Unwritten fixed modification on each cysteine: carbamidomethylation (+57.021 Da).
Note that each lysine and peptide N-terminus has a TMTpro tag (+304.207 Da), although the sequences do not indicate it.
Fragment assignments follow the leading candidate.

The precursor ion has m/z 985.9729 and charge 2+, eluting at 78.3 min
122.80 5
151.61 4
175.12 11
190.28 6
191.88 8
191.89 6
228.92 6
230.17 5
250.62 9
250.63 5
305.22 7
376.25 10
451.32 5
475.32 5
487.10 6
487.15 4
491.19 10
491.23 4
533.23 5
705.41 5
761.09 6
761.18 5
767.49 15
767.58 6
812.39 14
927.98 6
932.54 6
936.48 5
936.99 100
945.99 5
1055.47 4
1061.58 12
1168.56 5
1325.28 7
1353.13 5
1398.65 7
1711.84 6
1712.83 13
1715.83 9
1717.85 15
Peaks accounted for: 175.12 y1; 305.22 cleaved tag; 376.25 b1; 475.32 b2; 533.23 y4; 705.41 b4; 812.39 y7-98; 932.54 b6; 936.99 precursor-98^2; 1055.47 y9-98; 1061.58 b7; 1168.56 y10-98; 1398.65 y12-98
Leading candidate: AVTELNEPLS[Phospho]NEDR
Estimated confidence: 99%
Molecular formula: C73[13C]7H133N20[15N]2O33P | Share of listed intensity explained: 51% | Species: Mus musculus

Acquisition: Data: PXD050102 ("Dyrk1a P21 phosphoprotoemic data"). Species of origin: Mus musculus. Experimental condition: material: whole brain; time: postnatal day 21; extract: phosphopeptide immunoaffinity enrichment. Cleaved with trypsin. Data were collected with HCD fragmentation on Orbitrap Fusion.